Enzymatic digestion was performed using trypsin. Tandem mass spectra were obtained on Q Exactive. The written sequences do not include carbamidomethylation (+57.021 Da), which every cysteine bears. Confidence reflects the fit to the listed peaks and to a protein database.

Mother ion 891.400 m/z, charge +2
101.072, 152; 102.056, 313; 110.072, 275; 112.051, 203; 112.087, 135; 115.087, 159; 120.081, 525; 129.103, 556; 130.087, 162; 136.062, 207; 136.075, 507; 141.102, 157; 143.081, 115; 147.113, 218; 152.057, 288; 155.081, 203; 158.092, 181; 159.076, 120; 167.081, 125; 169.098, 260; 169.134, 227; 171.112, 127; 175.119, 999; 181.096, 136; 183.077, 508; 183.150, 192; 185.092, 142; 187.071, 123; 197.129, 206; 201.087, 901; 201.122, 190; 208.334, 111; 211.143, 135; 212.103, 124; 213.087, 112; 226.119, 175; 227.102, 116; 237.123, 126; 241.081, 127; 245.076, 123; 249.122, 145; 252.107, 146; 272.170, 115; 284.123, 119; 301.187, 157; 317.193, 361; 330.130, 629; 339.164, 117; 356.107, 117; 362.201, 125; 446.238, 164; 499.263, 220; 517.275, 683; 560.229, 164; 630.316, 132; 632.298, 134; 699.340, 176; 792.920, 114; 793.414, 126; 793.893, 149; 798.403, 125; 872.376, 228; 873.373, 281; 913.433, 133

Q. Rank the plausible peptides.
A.
  [Acetyl]-SAEFTYQDVAEHNTK [very strong]

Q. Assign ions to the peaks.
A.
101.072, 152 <Imm-Q>; 102.056, 313 <a_1>; 110.072, 275 <Imm-H>; 112.051, 203 <none>; 112.087, 135 <none>; 115.087, 159 <none>; 120.081, 525 <Imm-F>; 129.103, 556 <y_1-H2O>; 130.087, 162 <y_1-NH3>; 136.062, 207 <none>; 136.075, 507 <Imm-Y>; 141.102, 157 <none>; 143.081, 115 <none>; 147.113, 218 <y_1>; 152.057, 288 <none>; 155.081, 203 <none>; 158.092, 181 <none>; 159.076, 120 <none>; 167.081, 125 <none>; 169.098, 260 <none>; 169.134, 227 <none>; 171.112, 127 <none>; 175.119, 999 <none>; 181.096, 136 <none>; 183.077, 508 <b_2-H2O>; 183.150, 192 <none>; 185.092, 142 <none>; 187.071, 123 <none>; 197.129, 206 <none>; 201.087, 901 <b_2>; 201.122, 190 <none>; 208.334, 111 <none>; 211.143, 135 <none>; 212.103, 124 <none>; 213.087, 112 <none>; 226.119, 175 <none>; 227.102, 116 <none>; 237.123, 126 <none>; 241.081, 127 <none>; 245.076, 123 <none>; 249.122, 145 <none>; 252.107, 146 <none>; 272.170, 115 <none>; 284.123, 119 <none>; 301.187, 157 <none>; 317.193, 361 <none>; 330.130, 629 <b_3>; 339.164, 117 <none>; 356.107, 117 <none>; 362.201, 125 <y_3>; 446.238, 164 <none>; 499.263, 220 <y_4>; 517.275, 683 <none>; 560.229, 164 <b_5-H2O>; 630.316, 132 <none>; 632.298, 134 <none>; 699.340, 176 <y_6>; 792.920, 114 <none>; 793.414, 126 <none>; 793.893, 149 <none>; 798.403, 125 <y_7>; 872.376, 228 <none>; 873.373, 281 <none>; 913.433, 133 <y_8>

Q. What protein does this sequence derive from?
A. Probable cytochrome b5 (B23L21.190, Q9P5L0), residues 2 to 16.